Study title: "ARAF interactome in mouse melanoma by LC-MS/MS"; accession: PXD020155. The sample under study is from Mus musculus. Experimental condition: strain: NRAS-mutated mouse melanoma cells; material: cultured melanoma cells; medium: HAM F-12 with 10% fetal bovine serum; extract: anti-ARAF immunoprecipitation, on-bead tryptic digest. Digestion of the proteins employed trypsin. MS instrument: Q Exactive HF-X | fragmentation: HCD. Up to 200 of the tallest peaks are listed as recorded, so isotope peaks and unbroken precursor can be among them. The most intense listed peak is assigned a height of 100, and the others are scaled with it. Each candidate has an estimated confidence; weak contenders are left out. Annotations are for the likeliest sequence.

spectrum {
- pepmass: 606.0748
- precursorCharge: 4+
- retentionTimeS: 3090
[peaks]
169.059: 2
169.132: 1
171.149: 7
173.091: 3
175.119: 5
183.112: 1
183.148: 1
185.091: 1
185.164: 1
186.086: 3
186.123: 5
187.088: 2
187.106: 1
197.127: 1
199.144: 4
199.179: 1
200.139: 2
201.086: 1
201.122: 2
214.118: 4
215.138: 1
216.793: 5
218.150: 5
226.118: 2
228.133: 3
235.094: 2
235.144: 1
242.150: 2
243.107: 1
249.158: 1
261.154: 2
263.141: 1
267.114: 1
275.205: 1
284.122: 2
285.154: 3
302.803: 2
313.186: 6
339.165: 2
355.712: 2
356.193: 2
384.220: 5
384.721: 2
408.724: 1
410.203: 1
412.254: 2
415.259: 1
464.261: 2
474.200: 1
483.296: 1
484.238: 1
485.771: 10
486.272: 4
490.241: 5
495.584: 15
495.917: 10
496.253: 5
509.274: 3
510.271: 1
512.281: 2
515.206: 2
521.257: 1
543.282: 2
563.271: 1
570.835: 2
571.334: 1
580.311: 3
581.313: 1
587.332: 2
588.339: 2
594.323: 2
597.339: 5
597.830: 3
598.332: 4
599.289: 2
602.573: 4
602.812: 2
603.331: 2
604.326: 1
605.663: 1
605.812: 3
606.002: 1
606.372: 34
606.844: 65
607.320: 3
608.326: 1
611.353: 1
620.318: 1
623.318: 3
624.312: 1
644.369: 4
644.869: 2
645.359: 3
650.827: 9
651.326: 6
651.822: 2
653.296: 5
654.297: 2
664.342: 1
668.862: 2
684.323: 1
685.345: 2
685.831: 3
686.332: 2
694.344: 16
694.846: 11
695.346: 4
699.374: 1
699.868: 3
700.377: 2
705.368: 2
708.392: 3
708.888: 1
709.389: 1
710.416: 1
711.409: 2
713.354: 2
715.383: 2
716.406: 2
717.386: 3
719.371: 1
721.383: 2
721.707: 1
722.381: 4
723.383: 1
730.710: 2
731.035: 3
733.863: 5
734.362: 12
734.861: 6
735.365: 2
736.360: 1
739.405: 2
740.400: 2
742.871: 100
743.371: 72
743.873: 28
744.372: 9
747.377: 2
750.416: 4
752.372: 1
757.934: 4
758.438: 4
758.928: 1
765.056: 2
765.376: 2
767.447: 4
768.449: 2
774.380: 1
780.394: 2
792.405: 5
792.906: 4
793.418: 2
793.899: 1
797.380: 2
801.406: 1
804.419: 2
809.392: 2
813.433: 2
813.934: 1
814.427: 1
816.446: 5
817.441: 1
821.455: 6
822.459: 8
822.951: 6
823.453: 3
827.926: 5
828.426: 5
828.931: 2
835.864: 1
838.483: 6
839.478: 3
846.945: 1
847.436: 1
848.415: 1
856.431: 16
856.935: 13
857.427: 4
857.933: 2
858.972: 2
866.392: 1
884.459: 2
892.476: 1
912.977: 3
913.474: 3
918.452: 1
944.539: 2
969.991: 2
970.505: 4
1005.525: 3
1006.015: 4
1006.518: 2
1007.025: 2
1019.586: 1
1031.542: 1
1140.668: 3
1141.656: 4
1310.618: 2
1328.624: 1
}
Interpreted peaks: 175.119: y1 +R, 464.261: y4 +FAA, 485.771: y8^2, 543.282: y9^2 +D, 650.827: y11^2 +SQ, 694.344: y12^2 +S, 742.871: y13^2 +P, 495.584: y13^3, 792.405: y14^2 +V, 827.926: y15^2 +A, 856.431: y16^2 +G, 912.977: y17^2 +L, 969.991: y18^2 +N, 1005.525: y19^2 +A, 199.144: b2 +VV, 313.186: b3 +N, 412.254: b4 +V, 483.296: b5 +A, 597.339: b6 +N, 710.416: b7 +L, 767.447: b8 +G, 838.483: b9 +A, 603.331: y5-17, 740.400: y6-17, 685.345: y12-18^2, 685.831: y12-17^2, 733.863: y13-18^2, 734.362: y13-17^2, 847.436: y16-18^2, 580.311: b6-17, 750.416: b8-17, 821.455: b9-17, 970.505: b19-18^2, 171.149: a2, 169.132: internal VP-28, 185.091: internal PS, 186.086: internal AN, 186.123: internal VN-28, 197.127: internal VP, 200.139: internal NL-28, 214.118: internal VN, 228.133: internal NL, 242.150: internal LGA, 285.154: internal NVA, 356.193: internal ANLG, 515.206: internal PSSQD, 486.272: y8^2 M+1, 495.917: y13^3 M+1, 496.253: y13^3 M+2, 581.313: b6-17 M+1, 651.326: y11^2 M+1, 651.822: y11^2 M+2, 686.332: y12-17^2 M+1, 694.846: y12^2 M+1, 695.346: y12^2 M+2, 734.861: y13-17^2 M+1, 735.365: y13-17^2 M+2, 743.371: y13^2 M+1, 743.873: y13^2 M+2, 744.372: y13^2 M+3, 768.449: b8 M+1, 792.906: y14^2 M+1, 828.426: y15^2 M+1, 828.931: y15^2 M+2, 856.935: y16^2 M+1, 913.474: y17^2 M+1
Peptide call: VVNVANLGAVPSSQDNVHRFAAR (prob. 99%)
Modified residues: none
Calculated monoisotopic mass: 2420.2673 Da
Precursor error: +1.2 ppm
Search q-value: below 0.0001
Stretches of unproven order: S13-Q14, N16-R19, F20-A22